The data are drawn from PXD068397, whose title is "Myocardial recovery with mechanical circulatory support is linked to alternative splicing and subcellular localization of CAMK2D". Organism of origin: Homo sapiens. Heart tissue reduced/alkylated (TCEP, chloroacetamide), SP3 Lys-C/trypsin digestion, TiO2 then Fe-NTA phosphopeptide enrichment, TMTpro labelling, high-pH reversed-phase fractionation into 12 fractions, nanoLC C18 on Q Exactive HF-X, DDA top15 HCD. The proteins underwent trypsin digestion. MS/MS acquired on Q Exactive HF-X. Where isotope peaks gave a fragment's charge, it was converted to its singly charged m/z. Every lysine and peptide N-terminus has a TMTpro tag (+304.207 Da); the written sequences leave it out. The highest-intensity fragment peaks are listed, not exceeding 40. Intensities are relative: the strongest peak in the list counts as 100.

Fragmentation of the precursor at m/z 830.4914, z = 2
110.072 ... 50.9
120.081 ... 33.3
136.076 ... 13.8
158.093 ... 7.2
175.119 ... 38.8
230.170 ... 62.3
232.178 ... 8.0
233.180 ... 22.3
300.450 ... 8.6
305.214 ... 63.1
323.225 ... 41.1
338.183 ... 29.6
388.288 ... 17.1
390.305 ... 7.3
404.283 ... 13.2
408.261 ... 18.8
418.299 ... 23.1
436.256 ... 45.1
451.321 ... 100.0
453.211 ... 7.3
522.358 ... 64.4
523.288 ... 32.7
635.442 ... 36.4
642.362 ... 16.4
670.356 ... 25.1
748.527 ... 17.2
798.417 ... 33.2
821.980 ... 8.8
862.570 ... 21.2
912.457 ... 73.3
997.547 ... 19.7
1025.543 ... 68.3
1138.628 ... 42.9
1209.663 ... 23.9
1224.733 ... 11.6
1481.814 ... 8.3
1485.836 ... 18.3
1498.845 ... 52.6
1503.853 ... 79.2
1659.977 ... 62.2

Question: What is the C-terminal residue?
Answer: Lysine (K).

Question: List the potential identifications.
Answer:
1. MSFQNLLAK, probability 0.99

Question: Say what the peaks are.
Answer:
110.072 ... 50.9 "n/a"
120.081 ... 33.3 "imm(F)"
136.076 ... 13.8 "n/a"
158.093 ... 7.2 "n/a"
175.119 ... 38.8 "n/a"
230.170 ... 62.3 "n/a"
232.178 ... 8.0 "n/a"
233.180 ... 22.3 "n/a"
300.450 ... 8.6 "n/a"
305.214 ... 63.1 "intact tag"
323.225 ... 41.1 "n/a"
338.183 ... 29.6 "n/a"
388.288 ... 17.1 "n/a"
390.305 ... 7.3 "n/a"
404.283 ... 13.2 "n/a"
408.261 ... 18.8 "a(1)"
418.299 ... 23.1 "n/a"
436.256 ... 45.1 "b(1)"
451.321 ... 100.0 "y(1)"
453.211 ... 7.3 "n/a"
522.358 ... 64.4 "y(2)"
523.288 ... 32.7 "b(2)"
635.442 ... 36.4 "y(3)"
642.362 ... 16.4 "a(3)"
670.356 ... 25.1 "b(3)"
748.527 ... 17.2 "y(4)"
798.417 ... 33.2 "b(4)"
821.980 ... 8.8 "prec-NH3++"
862.570 ... 21.2 "y(5)"
912.457 ... 73.3 "b(5)"
997.547 ... 19.7 "a(6)"
1025.543 ... 68.3 "b(6)"
1138.628 ... 42.9 "b(7)"
1209.663 ... 23.9 "b(8)"
1224.733 ... 11.6 "y(8)"
1481.814 ... 8.3 "n/a"
1485.836 ... 18.3 "n/a"
1498.845 ... 52.6 "n/a"
1503.853 ... 79.2 "n/a"
1659.977 ... 62.2 "prec"

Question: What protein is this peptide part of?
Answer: AP-3 complex subunit delta-1 (AP3D1, O14617), residues 1079 to 1087.

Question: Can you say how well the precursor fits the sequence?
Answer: That is an error of +0.5 ppm, since the calculated m/z is 830.4910.

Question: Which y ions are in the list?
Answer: y1, y2, y3, y4, y5 and y8.

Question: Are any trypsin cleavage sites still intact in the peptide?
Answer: Missed cleavages: none.